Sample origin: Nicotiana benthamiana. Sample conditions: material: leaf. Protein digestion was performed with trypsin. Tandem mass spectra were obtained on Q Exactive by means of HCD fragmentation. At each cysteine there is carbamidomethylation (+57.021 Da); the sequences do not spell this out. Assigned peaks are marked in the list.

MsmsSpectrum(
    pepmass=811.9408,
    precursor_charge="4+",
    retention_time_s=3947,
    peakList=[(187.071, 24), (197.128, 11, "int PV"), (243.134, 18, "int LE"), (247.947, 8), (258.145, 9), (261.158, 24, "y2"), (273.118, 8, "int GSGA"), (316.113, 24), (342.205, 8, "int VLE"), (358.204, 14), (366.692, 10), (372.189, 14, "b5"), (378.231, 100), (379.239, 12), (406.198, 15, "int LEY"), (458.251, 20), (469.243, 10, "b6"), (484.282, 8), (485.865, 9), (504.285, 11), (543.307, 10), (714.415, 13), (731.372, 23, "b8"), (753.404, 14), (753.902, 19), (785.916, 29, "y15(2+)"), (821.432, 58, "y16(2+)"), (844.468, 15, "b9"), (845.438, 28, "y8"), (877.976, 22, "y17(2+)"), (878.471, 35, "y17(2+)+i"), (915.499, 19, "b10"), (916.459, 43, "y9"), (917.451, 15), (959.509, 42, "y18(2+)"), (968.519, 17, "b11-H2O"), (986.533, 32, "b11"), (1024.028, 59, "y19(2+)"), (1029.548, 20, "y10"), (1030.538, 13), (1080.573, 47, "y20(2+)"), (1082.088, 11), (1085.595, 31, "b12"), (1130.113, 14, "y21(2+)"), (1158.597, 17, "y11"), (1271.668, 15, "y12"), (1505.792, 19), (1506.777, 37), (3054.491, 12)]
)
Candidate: VGSGAPVYLAAVLEYLAAEVLELAGNAARDNK
Confidence: 0.90
Modified residues: none | Chemical formula: C145H234N38O46 | Calculated mass: 3243.7139 Da | Precursor error: +6.2 ppm | Explained intensity: 62% | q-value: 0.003